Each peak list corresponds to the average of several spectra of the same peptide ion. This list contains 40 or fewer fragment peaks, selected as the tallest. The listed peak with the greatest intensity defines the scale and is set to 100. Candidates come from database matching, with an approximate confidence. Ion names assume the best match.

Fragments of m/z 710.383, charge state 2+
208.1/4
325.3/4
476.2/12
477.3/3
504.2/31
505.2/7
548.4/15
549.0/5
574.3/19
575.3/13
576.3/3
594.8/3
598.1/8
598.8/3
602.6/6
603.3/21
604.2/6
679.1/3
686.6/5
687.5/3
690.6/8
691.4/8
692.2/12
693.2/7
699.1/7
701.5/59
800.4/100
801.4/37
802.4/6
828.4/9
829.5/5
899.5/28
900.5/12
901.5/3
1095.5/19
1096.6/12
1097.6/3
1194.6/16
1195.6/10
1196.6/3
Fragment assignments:
b(2)-H2O	208.1
b(3)	325.3
b(5)-NH3	504.2
b(5)-NH3 iso1	505.2
y(11)^2	548.4
y(6)	574.3
y(12)^2	598.1
b(6)-NH3	603.3
b(6)-NH3 iso1	604.2
precursor-H2O^2	701.5
y(8)	800.4
y(8) iso1	801.4
b(8)-H2O	828.4
y(9)	899.5
y(9) iso1	900.5
y(11)	1095.5
y(11) iso1	1096.6
y(12)	1194.6
y(12) iso1	1195.6
Rank 1: QPVPVVPEGPASSR
Confidence: probable, 90%
Modified residues: none
Chemical formula: C62H102N18O20
Share of listed intensity explained: 77%
Backbone bonds with an ion: 5 of 13

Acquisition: Material from Rattus norvegicus was analysed. Which fragmentation method? CID. MS2 resolution: low (0.5 m/z tolerance).